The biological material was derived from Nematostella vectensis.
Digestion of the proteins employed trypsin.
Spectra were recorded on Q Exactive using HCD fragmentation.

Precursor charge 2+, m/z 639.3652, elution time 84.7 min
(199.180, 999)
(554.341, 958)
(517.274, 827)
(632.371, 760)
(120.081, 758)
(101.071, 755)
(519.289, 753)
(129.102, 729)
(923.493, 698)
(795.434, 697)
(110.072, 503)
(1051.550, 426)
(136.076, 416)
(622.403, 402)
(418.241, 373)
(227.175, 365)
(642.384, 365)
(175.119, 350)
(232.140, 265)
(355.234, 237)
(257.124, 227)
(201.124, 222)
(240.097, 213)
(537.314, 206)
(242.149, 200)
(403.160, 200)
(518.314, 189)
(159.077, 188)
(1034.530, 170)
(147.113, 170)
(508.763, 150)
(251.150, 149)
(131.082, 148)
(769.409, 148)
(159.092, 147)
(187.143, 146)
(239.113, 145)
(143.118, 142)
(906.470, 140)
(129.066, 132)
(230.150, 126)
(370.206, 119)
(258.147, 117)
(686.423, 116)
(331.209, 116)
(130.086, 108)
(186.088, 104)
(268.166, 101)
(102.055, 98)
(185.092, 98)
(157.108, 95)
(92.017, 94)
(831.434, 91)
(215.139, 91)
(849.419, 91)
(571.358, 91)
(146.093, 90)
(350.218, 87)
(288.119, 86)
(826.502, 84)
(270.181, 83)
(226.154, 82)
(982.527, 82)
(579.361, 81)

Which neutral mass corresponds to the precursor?
With 1.00728 as the proton mass, (m/z − 1.00728) × 2 = 1276.716 Da.

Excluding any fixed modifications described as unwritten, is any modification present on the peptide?
No reportable modification.

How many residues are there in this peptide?
11 amino acid residues.

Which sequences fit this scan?
LLQQYLTSVGR (firm, 99%)

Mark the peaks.
101.07 is immonium Q, 136.08 is immonium Y, 157.11 is y1-H2O, 175.12 is y1, 187.14 is LT-CO internal, 199.18 is a2, 215.14 is LT internal, 227.18 is b2, 232.14 is y2, 242.15 is LQ internal, 257.12 is QQ internal, 331.21 is y3, 355.23 is b3, 370.21 is LQQ internal, 418.24 is y4, 517.27 is y9-H2O++, 519.29 is y5, 632.37 is y6, 795.43 is y7, 906.47 is y8-NH3, 923.49 is y8, 1034.53 is y9-NH3, 1051.55 is y9

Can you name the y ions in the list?
y1, y2, y3, y4, y5, y6, y7, y8 and y9.

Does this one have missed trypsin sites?
No.

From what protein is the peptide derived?
alpha-L-fucosidase (NEMVEDRAFT_v1g203311, A7RWS4), residues 301 to 311.

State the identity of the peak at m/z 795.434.
The ion at m/z 795.434 is y7, corresponding to the last 7 residues (YLTSVGR), charge 1+.